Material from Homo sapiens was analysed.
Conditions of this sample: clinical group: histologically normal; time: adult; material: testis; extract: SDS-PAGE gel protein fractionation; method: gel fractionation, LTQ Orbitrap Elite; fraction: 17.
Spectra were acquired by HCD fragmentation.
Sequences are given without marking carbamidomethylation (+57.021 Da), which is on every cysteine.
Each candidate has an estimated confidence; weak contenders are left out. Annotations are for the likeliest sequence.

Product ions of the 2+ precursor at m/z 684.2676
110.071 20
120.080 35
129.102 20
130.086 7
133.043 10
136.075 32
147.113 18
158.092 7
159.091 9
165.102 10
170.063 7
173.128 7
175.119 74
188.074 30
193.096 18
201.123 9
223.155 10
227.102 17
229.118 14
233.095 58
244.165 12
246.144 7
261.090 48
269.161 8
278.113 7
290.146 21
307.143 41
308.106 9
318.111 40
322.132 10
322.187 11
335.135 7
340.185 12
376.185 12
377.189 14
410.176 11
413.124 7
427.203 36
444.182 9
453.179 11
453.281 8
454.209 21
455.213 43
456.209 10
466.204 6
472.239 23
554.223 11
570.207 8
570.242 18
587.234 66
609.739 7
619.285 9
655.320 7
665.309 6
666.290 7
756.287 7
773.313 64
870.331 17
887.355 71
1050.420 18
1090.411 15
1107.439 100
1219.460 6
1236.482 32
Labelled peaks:
175.12  y1
290.15  y2
427.20  y3
587.23  y4
773.31  y5
887.36  y6
444.18  y6 2+
1050.42  y7
1107.44  y8
554.22  y8 2+
1236.48  y9
261.09  b2
318.11  b3
158.09  y1-NH3
410.18  y3-NH3
570.21  y4-NH3
756.29  y5-NH3
870.33  y6-NH3
1090.41  y8-NH3
1219.46  y9-NH3
609.74  y9-H2O 2+
233.10  a2
278.11  internal YN
335.14  internal GYN
413.12  internal CHD
110.07  H immonium
133.04  C(cam) immonium
136.08  Y immonium
159.09  W immonium
Putative IDs: {"MEGYNWCHDR": 0.99}
PTMs: only the fixed ones
Formula: C57H78N18O18S2
Calculated monoisotopic mass: 1366.5183 Da
Intensity explained: 62%
Precursor neutral mass: 1366.521 Da